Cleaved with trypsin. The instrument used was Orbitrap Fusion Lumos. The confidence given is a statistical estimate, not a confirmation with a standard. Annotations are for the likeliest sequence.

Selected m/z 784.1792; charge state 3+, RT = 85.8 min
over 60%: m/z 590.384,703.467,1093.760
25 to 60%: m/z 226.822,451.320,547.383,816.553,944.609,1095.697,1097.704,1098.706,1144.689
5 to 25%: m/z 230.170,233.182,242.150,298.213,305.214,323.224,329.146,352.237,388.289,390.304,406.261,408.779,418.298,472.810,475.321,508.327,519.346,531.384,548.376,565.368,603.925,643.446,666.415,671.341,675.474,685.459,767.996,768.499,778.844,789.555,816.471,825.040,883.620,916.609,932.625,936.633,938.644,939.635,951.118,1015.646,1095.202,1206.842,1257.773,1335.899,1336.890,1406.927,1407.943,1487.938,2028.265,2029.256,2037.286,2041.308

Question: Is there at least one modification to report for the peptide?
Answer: Yes. Modification(s): a TMTpro tag on the N-terminus, a TMTpro tag on K12 and a TMTpro tag on K13.

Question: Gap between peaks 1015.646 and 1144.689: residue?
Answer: Observed difference: 129.043. Matching residue: glutamate (E). Residue mass: 129.043.

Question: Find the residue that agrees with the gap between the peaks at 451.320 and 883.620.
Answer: The gap comes to 432.300. The residue that fits is lysine (K) with a TMTpro tag, residue mass 432.302.

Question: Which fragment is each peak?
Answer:
- 451.320: y1 +K[TMTpro]
- 883.620: y2 +K[TMTpro]
- 1093.760: y4 +PL
- 547.383: y4^2
- 1206.842: y5 +L
- 603.925: y5^2
- 1406.927: y7 +AE
- 767.996: y8^2 +Q
- 406.261: b1 +[TMTpro]-T
- 519.346: b2 +L
- 590.384: b3 +A
- 703.467: b4 +L
- 816.553: b5 +L
- 944.609: b6 +Q
- 1015.646: b7 +A
- 1144.689: b8 +E
- 1257.773: b9 +L
- 685.459: b4-H2O
- 675.474: a4
- 916.609: a6
- 242.150: int. LQ
- 298.213: int. LAL
- 329.146: int. QAE
- 643.446: int. PLK[TMTpro]
- 305.214: intact tag
- 768.499: y8^2 M+1

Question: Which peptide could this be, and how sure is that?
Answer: [TMTpro]-TLALLQAELPLK[TMTpro]K[TMTpro] - 99%